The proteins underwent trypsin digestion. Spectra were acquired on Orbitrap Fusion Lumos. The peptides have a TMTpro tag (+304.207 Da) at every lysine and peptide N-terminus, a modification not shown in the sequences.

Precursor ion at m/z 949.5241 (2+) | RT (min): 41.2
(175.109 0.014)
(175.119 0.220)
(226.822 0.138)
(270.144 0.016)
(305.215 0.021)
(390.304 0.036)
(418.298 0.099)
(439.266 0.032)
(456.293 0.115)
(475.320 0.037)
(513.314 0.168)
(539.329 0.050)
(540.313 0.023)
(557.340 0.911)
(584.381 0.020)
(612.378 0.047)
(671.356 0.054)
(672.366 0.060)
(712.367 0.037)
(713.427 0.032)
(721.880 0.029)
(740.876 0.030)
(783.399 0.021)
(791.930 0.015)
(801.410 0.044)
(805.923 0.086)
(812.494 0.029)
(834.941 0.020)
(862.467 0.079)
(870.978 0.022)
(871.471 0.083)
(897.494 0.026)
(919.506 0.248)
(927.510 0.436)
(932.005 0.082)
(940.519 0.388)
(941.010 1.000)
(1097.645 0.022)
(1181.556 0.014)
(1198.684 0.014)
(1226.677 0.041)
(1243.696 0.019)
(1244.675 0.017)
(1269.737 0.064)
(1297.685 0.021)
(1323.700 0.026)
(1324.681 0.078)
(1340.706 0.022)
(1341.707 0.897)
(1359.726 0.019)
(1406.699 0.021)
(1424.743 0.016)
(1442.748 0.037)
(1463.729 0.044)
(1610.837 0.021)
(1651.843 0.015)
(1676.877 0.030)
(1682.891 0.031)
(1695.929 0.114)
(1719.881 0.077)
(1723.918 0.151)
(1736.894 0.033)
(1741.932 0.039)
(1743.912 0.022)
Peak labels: y1 175.119 | int TPA 270.144 | cleaved tag 305.215 | a1 390.304 | b1 418.298 | y4-NH3 439.266 | y4 456.293 | b2 475.320 | y5-H2O 539.329 | y5-NH3 540.313 | y5 557.340 | a3 584.381 | b3 612.378 | b9++ 671.356 | y6 672.366 | y12++ 712.367 | b4 713.427 | b10++ 721.880 | y13++ 740.876 | y7-H2O 783.399 | y7 801.410 | b12++ 805.923 | b5 812.494 | b13++ 862.467 | precursor-H2O++ 940.519 | precursor-NH3++ 941.010 | b7 1097.645 | a8 1198.684 | b8 1226.677 | b9-H2O 1323.700 | b9-NH3 1324.681 | b9 1341.707 | y12-NH3 1406.699 | b10-H2O 1424.743 | b10 1442.748 | y13-NH3 1463.729 | b12 1610.837 | a13 1695.929 | b13 1723.918
Match: IGHTVEREDTPAIR
Probability correct: 99%
Modifications: only the fixed ones
Precursor mass error: -0.3 ppm
Observed mass: 1897.034 Da